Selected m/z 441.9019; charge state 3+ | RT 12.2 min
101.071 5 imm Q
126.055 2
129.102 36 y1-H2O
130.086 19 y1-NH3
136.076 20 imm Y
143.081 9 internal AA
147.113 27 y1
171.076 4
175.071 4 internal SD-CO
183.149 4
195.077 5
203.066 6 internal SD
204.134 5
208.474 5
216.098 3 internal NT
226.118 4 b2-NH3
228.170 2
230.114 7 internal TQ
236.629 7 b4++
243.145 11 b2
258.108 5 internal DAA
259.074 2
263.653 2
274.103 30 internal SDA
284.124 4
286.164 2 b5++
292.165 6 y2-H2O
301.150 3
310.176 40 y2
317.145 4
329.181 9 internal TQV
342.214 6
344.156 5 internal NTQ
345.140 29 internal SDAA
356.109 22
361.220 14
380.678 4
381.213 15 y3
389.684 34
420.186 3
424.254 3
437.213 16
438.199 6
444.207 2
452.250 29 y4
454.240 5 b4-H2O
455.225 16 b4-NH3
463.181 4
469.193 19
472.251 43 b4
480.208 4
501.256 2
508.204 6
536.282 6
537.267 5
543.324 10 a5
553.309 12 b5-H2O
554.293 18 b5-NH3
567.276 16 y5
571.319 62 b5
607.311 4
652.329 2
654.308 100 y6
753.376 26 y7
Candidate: KNTQVVSDAAYK
Certainty: near certain, 99%
Molecular formula: C57H94N16O20
Mass error: +0.6 ppm
Matched intensity: 75%
Bonds covered: 9 of 11
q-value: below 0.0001
Protein match: Nebulette (NEBL, O76041)
Residues: 811-822
Taxon: Homo sapiens
Observed mass: 1322.684 Da
Order not fixed by the main ion series: K1-N2, T3-Q4

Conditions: Species of origin: Homo sapiens. Sample conditions: material: right atrium biopsy; clinical group: mitral valve regurgitation; fraction: 6. Protease: trypsin. Peptides were fragmented with HCD and the spectra were recorded on Q Exactive.